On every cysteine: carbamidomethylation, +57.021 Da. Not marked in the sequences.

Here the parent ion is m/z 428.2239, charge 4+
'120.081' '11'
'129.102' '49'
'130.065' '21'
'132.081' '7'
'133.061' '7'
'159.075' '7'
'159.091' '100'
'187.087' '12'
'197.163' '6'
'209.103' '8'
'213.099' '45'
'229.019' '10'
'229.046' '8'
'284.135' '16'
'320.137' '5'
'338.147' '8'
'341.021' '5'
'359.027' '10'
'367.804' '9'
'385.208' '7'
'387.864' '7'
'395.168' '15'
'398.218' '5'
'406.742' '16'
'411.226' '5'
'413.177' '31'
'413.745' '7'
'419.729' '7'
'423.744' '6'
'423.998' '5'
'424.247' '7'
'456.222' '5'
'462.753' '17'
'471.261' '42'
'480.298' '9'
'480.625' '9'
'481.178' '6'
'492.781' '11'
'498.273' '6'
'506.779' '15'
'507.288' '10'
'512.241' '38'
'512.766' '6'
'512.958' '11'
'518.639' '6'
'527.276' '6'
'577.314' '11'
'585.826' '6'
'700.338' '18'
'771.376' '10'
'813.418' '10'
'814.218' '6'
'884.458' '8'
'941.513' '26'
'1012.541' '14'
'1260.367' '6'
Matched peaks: 213.10: y2, 284.14: y3, 413.18: y4, 512.24: y5, 413.75: b8^2+, 941.51: b9, 471.26: b9^2+, 1012.54: b10, 506.78: b10^2+, 395.17: y4-H2O, 159.08: AS internal, 209.10: AH internal, 320.14: EAH-H2O internal, 338.15: EAH internal, 159.09: Imm-W
Proposed peptide: KIVRASNGDAWVEAHG
Posterior probability: 90%
Could also be: none found
Elemental formula: C74H116N24O23
Monoisotopic mass: 1708.8645 Da
Intensity explained: 49%
Backbone bonds with an ion: 7 of 15
Source protein: Stress-70 protein, mitochondrial (HSPA9, P38646)
Protein positions: 143-158
Order not shown by the fragments: K1-G8, H15-G16

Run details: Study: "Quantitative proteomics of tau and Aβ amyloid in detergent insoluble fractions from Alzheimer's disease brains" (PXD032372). Species of origin: Homo sapiens. Recorded for this sample: material: frontal cortex; clinical group: Alzheimer's disease. Enzymatic digestion was performed using Lys-N. Spectra were acquired by HCD fragmentation; the instrument was Orbitrap Eclipse.